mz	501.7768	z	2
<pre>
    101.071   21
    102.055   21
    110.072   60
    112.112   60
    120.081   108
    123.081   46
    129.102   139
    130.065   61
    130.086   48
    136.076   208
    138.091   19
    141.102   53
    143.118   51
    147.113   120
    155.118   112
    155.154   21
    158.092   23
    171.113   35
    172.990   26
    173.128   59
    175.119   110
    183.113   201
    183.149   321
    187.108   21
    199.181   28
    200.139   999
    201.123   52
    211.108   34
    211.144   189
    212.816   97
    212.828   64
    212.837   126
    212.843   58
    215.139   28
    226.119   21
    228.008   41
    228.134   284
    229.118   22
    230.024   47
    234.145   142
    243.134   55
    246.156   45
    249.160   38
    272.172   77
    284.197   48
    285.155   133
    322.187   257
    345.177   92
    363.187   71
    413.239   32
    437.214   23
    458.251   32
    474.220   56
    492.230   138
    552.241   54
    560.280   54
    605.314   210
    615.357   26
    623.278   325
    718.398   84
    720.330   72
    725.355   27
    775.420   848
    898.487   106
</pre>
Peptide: NLGLIEESK, probability 99%
Modifications: none; Chemical formula: C43H75N11O16; Monoisotopic mass: 1001.5393 Da; Mass error: -0.3 ppm; Share of listed intensity explained: 52%; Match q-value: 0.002; Precursor neutral mass: 1001.539 Da; Cleavage: one end was not made by the enzyme; Stretches of unproven order: N1-L2
Interpreted peaks: 102.055 is E immonium; 129.102 is y1-18; 130.086 is y1-17; 143.118 is int LG-28; 147.113 is y1; 171.113 is int LG; 200.139 is a2; 211.108 is b2-17; 215.139 is int IE-28; 228.134 is b2; 234.145 is y2; 243.134 is int IE; 284.197 is int LGL; 285.155 is b3; 345.177 is y3-18; 363.187 is y3; 413.239 is int GLIE; 474.220 is y4-18; 492.230 is y4; 605.314 is y5; 718.398 is y6; 775.420 is y7

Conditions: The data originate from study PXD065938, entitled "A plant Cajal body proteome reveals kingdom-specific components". Source species: Nicotiana benthamiana. Sample details: material: leaf; extract: streptavidin-enriched biotinylated proteins; treatment: biotin labelling; method: Q Exactive HF, top7; pooled peak list. The proteins had been digested by trypsin. Multiply charged fragments may be listed at their singly charged m/z, since the data were charge-deconvoluted.